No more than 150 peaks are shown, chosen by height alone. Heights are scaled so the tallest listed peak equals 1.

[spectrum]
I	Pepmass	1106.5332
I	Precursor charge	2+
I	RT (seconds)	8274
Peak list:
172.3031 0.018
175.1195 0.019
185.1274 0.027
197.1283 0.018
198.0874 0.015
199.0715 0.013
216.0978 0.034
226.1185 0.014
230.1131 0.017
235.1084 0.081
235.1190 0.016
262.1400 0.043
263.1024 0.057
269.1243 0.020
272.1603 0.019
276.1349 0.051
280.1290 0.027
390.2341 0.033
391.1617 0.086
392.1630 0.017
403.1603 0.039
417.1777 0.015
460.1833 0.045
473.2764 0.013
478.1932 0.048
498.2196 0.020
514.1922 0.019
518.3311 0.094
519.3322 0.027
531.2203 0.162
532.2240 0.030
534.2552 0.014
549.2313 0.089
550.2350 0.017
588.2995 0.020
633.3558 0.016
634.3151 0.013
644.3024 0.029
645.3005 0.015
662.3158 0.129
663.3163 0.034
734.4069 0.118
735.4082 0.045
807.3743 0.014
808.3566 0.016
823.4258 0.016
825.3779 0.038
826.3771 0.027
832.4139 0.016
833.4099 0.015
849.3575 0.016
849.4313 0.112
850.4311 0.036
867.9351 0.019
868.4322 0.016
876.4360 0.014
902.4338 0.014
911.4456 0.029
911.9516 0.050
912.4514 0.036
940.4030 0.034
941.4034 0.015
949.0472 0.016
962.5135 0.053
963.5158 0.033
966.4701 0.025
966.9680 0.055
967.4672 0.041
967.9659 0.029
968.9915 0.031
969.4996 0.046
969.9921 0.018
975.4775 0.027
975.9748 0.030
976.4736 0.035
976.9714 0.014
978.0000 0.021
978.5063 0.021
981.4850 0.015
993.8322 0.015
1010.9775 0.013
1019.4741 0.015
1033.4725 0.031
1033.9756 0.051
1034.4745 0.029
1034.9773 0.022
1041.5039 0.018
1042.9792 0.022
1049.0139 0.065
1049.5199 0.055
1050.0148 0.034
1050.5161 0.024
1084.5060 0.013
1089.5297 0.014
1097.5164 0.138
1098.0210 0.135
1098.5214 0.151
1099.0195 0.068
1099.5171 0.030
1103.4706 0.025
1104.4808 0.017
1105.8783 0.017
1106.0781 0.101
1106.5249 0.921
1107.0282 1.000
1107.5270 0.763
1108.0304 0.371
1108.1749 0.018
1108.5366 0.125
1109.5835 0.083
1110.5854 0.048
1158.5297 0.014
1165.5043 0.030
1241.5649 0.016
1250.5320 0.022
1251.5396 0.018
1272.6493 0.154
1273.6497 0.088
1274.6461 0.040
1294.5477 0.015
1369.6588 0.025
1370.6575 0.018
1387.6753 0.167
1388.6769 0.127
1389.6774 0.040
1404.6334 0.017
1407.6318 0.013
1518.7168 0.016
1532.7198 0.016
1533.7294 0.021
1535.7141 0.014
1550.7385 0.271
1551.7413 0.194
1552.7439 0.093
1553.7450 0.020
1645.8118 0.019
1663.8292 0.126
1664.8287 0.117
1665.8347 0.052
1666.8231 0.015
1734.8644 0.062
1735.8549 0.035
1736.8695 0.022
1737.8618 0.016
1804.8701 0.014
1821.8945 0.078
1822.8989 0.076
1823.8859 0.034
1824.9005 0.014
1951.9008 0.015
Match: DFQSALYDYFIDTDKKDK 0.99
Calculated mass: 2211.0372 Da
Error: +6.6 ppm
Measured neutral mass: 2211.052 Da
Order not shown by the fragments: none
Peak annotations: 185.1274 [internal AL]; 198.0874 [internal QS-H2O]; 216.0978 [internal QS]; 235.1084 [a2]; 262.1400 [y2]; 263.1024 [b2]; 272.1603 [internal SAL]; 276.1349 [internal FQ]; 390.2341 [y3]; 391.1617 [b3]; 392.1630 [b3 M+1]; 460.1833 [b4-H2O]; 478.1932 [b4]; 518.3311 [y4]; 519.3322 [y4 M+1]; 531.2203 [b5-H2O]; 532.2240 [b5-H2O M+1]; 549.2313 [b5]; 550.2350 [b5 M+1]; 633.3558 [y5]; 644.3024 [b6-H2O]; 645.3005 [b6-H2O M+1]; 662.3158 [b6]; 663.3163 [b6 M+1]; 734.4069 [y6]; 735.4082 [y6 M+1]; 807.3743 [b7-H2O]; 808.3566 [b7-NH3]; 825.3779 [b7]; 826.3771 [b7 M+1]; 832.4139 [y13(2+)]; 849.4313 [y7]; 850.4311 [y7 M+1]; 867.9351 [y14(2+)]; 868.4322 [y14(2+) M+1]; 911.4456 [y15(2+)]; 911.9516 [y15(2+) M+1]; 912.4514 [y15(2+) M+2]; 940.4030 [b8]; 941.4034 [b8 M+1]; 962.5135 [y8]; 963.5158 [y8 M+1]; 966.4701 [y16-H2O(2+)]; 966.9680 [y16-H2O(2+) M+1]; 967.4672 [y16-H2O(2+) M+2]; 967.9659 [y16-H2O(2+) M+3]; 975.4775 [y16(2+)]; 975.9748 [y16(2+) M+1]; 976.4736 [y16(2+) M+2]; 976.9714 [y16(2+) M+3]; 1033.4725 [b17(2+)]; 1033.9756 [b17(2+) M+1]; 1034.4745 [b17(2+) M+2]; 1034.9773 [b17(2+) M+3]; 1049.0139 [y17(2+)]; 1049.5199 [y17(2+) M+1]; 1050.0148 [y17(2+) M+2]; 1050.5161 [y17(2+) M+3]; 1097.5164 [precursor-H2O(2+)]; 1098.0210 [precursor-H2O(2+) M+1]; 1098.5214 [precursor-H2O(2+) M+2]; 1099.0195 [precursor-H2O(2+) M+3]; 1103.4706 [b9]; 1104.4808 [b9 M+1]; 1106.5249 [precursor(2+)]; 1107.0282 [precursor(2+) M+1]; 1107.5270 [precursor(2+) M+2]; 1108.0304 [precursor(2+) M+3]; 1109.5835 [y9]; 1110.5854 [y9 M+1]; 1250.5320 [b10]; 1251.5396 [b10 M+1]; 1272.6493 [y10]; 1273.6497 [y10 M+1]; 1274.6461 [y10 M+2]; 1369.6588 [y11-H2O]; 1370.6575 [y11-H2O M+1]; 1387.6753 [y11]; 1388.6769 [y11 M+1]; 1389.6774 [y11 M+2]; 1532.7198 [y12-H2O]; 1533.7294 [y12-H2O M+1]; 1550.7385 [y12]; 1551.7413 [y12 M+1]; 1552.7439 [y12 M+2]; 1553.7450 [y12 M+3]; 1645.8118 [y13-H2O]; 1663.8292 [y13]; 1664.8287 [y13 M+1]; 1665.8347 [y13 M+2]; 1734.8644 [y14]; 1735.8549 [y14 M+1]; 1736.8695 [y14 M+2]; 1737.8618 [y14 M+3]; 1804.8701 [y15-NH3]; 1821.8945 [y15]; 1822.8989 [y15 M+1]

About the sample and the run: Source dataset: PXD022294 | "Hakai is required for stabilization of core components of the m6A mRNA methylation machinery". In terms of species, the sample is from Drosophila melanogaster. The sample: strain: S2R+; material: cells; silac mix: Hakai knockdown (heavy) vs lacZ control knockdown (light), forward. Digestion enzyme: trypsin. Acquisition: HCD on Q Exactive Plus.